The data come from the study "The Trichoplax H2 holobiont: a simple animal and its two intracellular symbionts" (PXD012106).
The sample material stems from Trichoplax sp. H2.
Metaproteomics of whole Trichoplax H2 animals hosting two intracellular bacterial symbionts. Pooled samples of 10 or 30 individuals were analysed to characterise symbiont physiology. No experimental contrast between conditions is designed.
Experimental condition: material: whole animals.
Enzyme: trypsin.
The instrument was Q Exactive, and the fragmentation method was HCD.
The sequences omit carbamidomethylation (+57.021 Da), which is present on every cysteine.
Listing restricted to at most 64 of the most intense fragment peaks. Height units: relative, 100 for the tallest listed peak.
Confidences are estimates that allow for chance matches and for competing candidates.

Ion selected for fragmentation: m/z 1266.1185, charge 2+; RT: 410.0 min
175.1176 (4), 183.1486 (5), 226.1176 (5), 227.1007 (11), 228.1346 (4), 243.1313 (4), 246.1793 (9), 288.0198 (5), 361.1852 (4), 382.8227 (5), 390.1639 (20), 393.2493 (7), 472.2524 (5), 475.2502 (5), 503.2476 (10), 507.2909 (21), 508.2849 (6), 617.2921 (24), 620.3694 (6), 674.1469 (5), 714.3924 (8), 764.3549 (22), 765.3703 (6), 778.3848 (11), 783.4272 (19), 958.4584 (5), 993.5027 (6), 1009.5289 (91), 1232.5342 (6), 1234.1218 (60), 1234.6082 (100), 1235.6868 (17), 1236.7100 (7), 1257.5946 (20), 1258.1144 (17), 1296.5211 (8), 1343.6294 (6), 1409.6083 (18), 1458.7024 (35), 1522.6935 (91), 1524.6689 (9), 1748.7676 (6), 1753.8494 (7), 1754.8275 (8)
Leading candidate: RVFIM(+15.99)DNCEDLIPEYLNFVK
Est. probability: 0.90
Also possible: none
Mods: oxidation on M5
Molecular formula: C114H175N27O34S2
Precursor mass error: -0.5 ppm
Intensity explained: 63%
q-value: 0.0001
Precursor neutral mass: 2530.222 Da
What each peak is:
y8+ 1009.5289
b12+ 1522.6935
b12-CH4SO+ 1458.7024
internal-PEYLN 617.2921
internal-PEYLNF 764.3549
y4+ 507.2909
p-NH3++ 1257.5946
internal-PEY 390.1639
y6+ 783.4272
b11+ 1409.6083
y10+ 1235.6868
internal-PE 227.1007
b6+ 778.3848
internal-IPEY 503.2476
y2+ 246.1793
b6-CH4SO+ 714.3924
b10+ 1296.5211
y14+ 1753.8494
y3+ 393.2493
y5+ 620.3694
b10-CH4SO+ 1232.5342
b14+ 1748.7676
internal-NFV 361.1852
internal-LN 228.1346